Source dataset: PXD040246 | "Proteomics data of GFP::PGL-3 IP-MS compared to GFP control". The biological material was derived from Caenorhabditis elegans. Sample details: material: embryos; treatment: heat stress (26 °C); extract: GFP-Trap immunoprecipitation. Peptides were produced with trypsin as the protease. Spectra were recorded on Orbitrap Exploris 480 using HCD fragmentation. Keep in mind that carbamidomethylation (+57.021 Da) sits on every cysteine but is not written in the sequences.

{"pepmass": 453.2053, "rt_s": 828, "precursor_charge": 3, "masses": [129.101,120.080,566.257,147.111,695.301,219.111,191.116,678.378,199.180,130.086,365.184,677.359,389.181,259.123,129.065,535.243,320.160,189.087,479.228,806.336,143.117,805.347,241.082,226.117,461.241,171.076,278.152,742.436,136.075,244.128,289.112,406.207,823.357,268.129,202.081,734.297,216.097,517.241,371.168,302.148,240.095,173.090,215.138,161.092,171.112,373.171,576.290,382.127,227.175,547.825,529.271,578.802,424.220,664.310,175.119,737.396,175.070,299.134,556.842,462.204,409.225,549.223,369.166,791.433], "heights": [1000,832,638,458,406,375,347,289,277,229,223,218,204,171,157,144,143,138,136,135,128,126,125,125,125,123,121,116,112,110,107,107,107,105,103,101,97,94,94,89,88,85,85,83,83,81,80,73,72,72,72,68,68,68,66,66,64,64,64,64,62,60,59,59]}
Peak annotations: y1 (147.111), y2 (278.152), y3 (365.184), y4 (479.228), y5 (566.257), y6 (695.301), y7 (823.357), b2 (219.111), b3 (320.160), b5 (535.243), y1-H2O (129.101), y1-NH3 (130.086), y4-NH3 (462.204), y7-H2O (805.347), y7-NH3 (806.336), b3-H2O (302.148), b4-H2O (389.181), b5-H2O (517.241), a2 (191.116), int(TS-CO) (161.092), int(TS-H2O) (171.076), int(AT) (173.090), int(TS) (189.087), int(SN) (202.081), int(SQ) (216.097), int(SNS) (289.112), imm(F) (120.080)
Likeliest peptide: FATSQQESNSMK
Match probability: 99%
Mods: none; Chemical formula: C55H88N16O22S; Calculated mass: 1356.5980 Da; Mass error: -2.9 ppm; Intensity explained: 63%; Cleavages seen: 9 of 11; Protein match: Vitellogenin-6 (vit-6, P18948); Residues: 87-98; Precursor neutral mass: 1356.594 Da; Order not fixed by the main ion series: F1-A2, S4-Q5